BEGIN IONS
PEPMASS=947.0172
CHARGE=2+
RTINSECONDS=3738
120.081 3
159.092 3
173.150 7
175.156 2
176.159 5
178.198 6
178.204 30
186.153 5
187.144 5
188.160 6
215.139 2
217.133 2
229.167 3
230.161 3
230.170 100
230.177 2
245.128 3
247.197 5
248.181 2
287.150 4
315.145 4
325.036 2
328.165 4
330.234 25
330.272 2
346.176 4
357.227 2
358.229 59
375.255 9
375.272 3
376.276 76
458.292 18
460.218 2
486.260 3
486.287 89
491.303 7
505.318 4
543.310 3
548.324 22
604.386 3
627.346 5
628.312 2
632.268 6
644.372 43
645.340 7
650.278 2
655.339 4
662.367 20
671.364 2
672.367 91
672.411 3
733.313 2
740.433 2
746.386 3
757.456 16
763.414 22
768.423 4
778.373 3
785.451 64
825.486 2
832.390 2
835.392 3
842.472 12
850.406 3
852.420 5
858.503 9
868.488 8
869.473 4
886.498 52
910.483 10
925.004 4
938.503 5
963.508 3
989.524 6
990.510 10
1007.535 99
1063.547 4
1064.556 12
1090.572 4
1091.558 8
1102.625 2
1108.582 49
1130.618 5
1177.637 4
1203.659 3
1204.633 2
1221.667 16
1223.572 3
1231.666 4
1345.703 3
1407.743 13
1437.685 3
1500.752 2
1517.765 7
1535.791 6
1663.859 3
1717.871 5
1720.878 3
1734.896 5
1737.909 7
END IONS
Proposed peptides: {"[TMT6plex]-QQWITPFTNGDK[TMT6plex]": "very high, 99%"}
Chemical formula: C81[13C]8H135N19[15N]2O24 | Error: +0.0 ppm | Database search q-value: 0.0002 | Protein: Short-chain specific acyl-CoA dehydrogenase, mitochondrial (Acads, Q07417) | Position in protein: 137-148 | Measured neutral mass: 1892.020 Da | Residues the ladder does not order: none
Annotated peaks: 230.170 cleaved tag; 1007.535 y7+; 672.367 b3+; 486.287 b2+; 376.276 y1+; 785.451 b4+; 358.229 b1+; 886.498 b5+; 1108.582 y8+; 644.372 a3+; 330.234 a1+; 548.324 y3+; 763.414 y5+; 662.367 y4+; 458.292 a2+; 757.456 a4+; 1221.667 y9+; 1407.743 y10+; 910.483 y6+; 990.510 y7-NH3+; 858.503 a5+; 868.488 b5-H2O+; 1091.558 y8-NH3+; 491.303 y2+; 645.340 y4-NH3+; 1517.765 b11+; 1535.791 y11+; 989.524 y7-H2O+; 632.268 internal-PFTNGD; 1130.618 b7+; 187.144 internal-IT-CO; 938.503 prec-NH3++; 768.423 b4-NH3+; 315.145 internal-QW; 1090.572 y8-H2O+; 346.176 internal-TPF; 1231.666 b8+; 655.339 b3-NH3+; 287.150 internal-QW-CO; 869.473 b5-NH3+; 328.165 internal-TPF-H2O; 159.092 imm(W); 1203.659 y9-H2O+; 746.386 y5-NH3+; 1345.703 b9+; 120.081 imm(F); 245.128 internal-PF; 217.133 internal-PF-CO; 1102.625 a7+; 215.139 internal-IT; 1204.633 y9-NH3+; 460.218 internal-PFTN

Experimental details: Sample source (organism): Mus musculus. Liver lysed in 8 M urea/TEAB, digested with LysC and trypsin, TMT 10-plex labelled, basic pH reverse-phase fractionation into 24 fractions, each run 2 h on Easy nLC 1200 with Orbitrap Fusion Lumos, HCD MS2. Experimental condition: run type: fraction series; material: liver; genotype: Hlcs floxed; time: 24 h fasted; tmt mix: eGFP-injected control and iCre-injected Hlcs liver knockout; fraction: 11. Enzymatic digestion was performed using trypsin. MS2 spectra: HCD, acquired on Orbitrap Fusion Lumos.